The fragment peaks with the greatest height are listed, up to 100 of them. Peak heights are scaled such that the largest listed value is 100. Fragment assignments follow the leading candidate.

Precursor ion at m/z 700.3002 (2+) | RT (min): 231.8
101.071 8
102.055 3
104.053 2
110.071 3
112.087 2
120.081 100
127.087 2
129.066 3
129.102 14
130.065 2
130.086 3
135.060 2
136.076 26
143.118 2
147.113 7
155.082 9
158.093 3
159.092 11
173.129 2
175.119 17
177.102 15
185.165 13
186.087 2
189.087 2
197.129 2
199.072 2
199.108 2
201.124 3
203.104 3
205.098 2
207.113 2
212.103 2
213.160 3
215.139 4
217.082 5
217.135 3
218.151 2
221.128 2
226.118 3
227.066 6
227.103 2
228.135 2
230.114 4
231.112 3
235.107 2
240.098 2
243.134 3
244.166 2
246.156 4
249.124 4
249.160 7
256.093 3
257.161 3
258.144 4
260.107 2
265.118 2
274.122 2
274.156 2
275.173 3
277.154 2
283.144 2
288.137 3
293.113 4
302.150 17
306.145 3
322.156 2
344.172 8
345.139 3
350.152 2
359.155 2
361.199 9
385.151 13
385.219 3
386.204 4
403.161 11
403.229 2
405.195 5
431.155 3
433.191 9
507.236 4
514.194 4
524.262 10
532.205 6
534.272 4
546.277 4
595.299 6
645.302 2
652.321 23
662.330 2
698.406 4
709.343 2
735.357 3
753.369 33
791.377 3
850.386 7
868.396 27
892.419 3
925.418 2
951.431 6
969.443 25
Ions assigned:
ion	m/z
y1 +R	175.12
y2 +W	361.20
y3 +Y	524.26
y4 +A	595.30
y5 +G	652.32
y6 +T	753.37
y7 +D	868.40
y8 +T	969.44
b2 +[Gln->pyro-Glu]-QD	227.07
b4 +GF	431.16
b5 +T	532.21
y1-NH3	158.09
y2-NH3	344.17
y3-NH3	507.24
y6-H2O	735.36
y7-H2O	850.39
y8-H2O	951.43
b5-H2O	514.19
a2	199.07
a3	256.09
a4	403.16
int. GA	129.07
int. GF-CO	177.10
int. TD-CO	189.09
int. GF	205.10
int. AY-CO	207.11
int. TGA-H2O	212.10
int. TD	217.08
int. FT-CO	221.13
int. TGA	230.11
int. FT-H2O	231.11
int. AY	235.11
int. FT	249.12
int. GFT-H2O	288.14
int. GFT	306.15
int. YW-CO	322.16
int. DTGA	345.14
int. YW	350.15
Imm-Q	101.07
Imm-R-NH3	112.09
Imm-F	120.08
Imm-Y	136.08
Imm-W	159.09
Putative IDs:
1. [Gln->pyro-Glu]-QDGFTDTGAYWR	almost certain, 99%
PTMs: cyclisation to pyroglutamate on the N-terminus
Precursor error: +1.3 ppm
Matched intensity: 66%
Backbone bonds with an ion: 9 of 11
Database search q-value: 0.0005
Neutral mass: 1398.586 Da
Order not fixed by the main ion series: Q1-D2, G3-F4

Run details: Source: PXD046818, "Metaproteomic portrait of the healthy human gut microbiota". Recorded for this sample: organism: human gut metagenome; material: feces; clinical group: healthy. Digested with trypsin. Fragmentation was carried out by HCD, with orbitrap as the instrument.